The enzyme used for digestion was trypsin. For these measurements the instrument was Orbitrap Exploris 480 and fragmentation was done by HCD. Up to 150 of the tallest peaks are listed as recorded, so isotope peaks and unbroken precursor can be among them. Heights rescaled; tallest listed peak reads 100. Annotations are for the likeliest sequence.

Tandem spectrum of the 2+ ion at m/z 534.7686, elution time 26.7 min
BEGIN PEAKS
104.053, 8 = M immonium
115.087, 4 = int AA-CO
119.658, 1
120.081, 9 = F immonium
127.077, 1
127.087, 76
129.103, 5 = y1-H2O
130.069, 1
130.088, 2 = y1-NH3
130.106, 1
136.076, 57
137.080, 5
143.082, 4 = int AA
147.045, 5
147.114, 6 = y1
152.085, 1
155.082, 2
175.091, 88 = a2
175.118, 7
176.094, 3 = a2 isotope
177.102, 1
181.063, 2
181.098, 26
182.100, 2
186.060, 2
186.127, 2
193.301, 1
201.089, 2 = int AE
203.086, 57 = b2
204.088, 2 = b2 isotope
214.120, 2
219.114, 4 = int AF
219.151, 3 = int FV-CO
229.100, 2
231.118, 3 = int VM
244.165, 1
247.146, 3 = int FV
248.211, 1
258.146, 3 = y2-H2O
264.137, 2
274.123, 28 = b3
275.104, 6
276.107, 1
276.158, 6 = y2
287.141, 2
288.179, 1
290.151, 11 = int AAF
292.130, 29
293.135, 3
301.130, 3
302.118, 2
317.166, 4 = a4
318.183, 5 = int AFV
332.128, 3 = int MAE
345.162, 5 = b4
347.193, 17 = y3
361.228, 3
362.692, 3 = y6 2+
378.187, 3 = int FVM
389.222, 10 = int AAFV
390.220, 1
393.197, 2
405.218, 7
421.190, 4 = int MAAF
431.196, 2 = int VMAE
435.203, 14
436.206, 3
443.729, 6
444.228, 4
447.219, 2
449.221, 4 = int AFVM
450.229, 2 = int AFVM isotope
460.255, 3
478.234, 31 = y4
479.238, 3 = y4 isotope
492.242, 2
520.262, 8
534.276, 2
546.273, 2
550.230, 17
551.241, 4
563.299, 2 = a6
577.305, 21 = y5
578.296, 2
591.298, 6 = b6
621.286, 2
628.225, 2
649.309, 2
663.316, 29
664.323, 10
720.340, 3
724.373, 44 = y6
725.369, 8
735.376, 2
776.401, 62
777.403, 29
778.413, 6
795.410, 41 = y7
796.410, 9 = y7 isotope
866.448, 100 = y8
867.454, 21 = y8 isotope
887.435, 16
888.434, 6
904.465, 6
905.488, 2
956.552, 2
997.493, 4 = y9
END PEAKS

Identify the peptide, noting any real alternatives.
- AMAAFVMAEK 99%

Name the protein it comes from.
F420-dependent methylenetetrahydromethanopterin dehydrogenase (mtd, Q6M099, Methanococcus maripaludis), residues 197 to 206.

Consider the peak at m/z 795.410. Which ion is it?
That peak, m/z 795.410, is y7: the last 7 residues (AFVMAEK), charge 1+.

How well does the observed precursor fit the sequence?
Expected m/z 534.7645; deviation +7.7 ppm.